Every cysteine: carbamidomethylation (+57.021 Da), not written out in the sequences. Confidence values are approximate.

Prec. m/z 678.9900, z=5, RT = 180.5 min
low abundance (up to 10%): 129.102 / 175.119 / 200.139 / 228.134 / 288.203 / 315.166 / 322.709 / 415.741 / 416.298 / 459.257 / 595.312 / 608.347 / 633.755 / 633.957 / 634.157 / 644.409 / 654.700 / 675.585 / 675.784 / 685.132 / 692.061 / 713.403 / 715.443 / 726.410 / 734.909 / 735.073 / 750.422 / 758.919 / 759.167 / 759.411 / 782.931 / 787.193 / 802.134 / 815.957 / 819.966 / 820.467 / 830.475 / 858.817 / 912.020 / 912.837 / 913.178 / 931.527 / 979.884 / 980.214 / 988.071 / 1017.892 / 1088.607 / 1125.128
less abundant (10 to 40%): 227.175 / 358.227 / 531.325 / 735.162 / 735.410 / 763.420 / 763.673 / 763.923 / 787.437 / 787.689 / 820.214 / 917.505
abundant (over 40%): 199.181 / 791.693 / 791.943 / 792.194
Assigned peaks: 175.119 = y(1); 199.181 = a(2); 200.139 = y(3)-NH3++; 227.175 = b(2); 288.203 = y(2); 315.166 = internal INS; 322.709 = y(5)++; 358.227 = y(6)++; 415.741 = y(7)++; 416.298 = y(3); 459.257 = y(8)++; 531.325 = y(4); 595.312 = y(11)++; 644.409 = y(5); 692.061 = y(18)+++; 715.443 = y(6); 735.073 = y(19)+++; 735.410 = y(19)+++ isotope; 830.475 = y(7); 912.837 = y(23)+++; 913.178 = y(23)+++ isotope; 917.505 = y(8); 988.071 = b(16)++
Proposed peptide: LIINSLYKNKEIFLRELISNASDALDKIR with an M+1 precursor
Confidence: probable
Formula: C153H257N41O45
Intensity explained: 32%
Cleavages seen: 14 of 28
Protein match: Endoplasmin (HSP90B1, P14625)
Location: 88-116
Species: Homo sapiens
Observed mass: 3389.914 Da (M+1 peak)

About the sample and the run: Sample from Homo sapiens. The sample: strain: K562; material: cytoplasmic fraction; extract: total protein; method: nanoLC-MS/MS Q Exactive Plus, data-dependent; fraction: unfractionated. Protease: trypsin. Fragmented by HCD.